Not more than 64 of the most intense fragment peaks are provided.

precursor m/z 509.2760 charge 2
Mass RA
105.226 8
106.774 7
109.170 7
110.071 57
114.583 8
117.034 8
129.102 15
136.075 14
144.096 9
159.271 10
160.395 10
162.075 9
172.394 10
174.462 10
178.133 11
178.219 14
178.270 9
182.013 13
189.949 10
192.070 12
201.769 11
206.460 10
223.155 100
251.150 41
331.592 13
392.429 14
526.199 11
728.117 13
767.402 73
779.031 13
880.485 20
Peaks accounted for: 767.402 is y7; 880.485 is y8 +I; 251.150 is b2 +HI; 129.102 is y1-H2O; 223.155 is a2; 110.071 is Imm-H; 136.075 is Imm-Y
Proposed peptides:
- HIGSKYQGK [90%]
Chemical formula: C45H72N14O13 | Precursor mass error: -2.8 ppm | Bond coverage: 2 of 8 | Protein match: OmpA/MotB domain protein (Fjoh_0697, A5FM39) | Residues: 478-486 | Protein's organism: Flavobacterium johnsoniae | Observed mass: 1016.537 Da | Order taken from the database: G3-K9

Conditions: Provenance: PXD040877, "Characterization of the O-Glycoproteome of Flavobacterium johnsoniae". Material from Flavobacterium johnsoniae UW101 was analysed. Conditions of this sample: strain: UW101; extract: SDS-PAGE gel bands, trypsin digest. The protease used was trypsin. These spectra were measured on Orbitrap Fusion Lumos.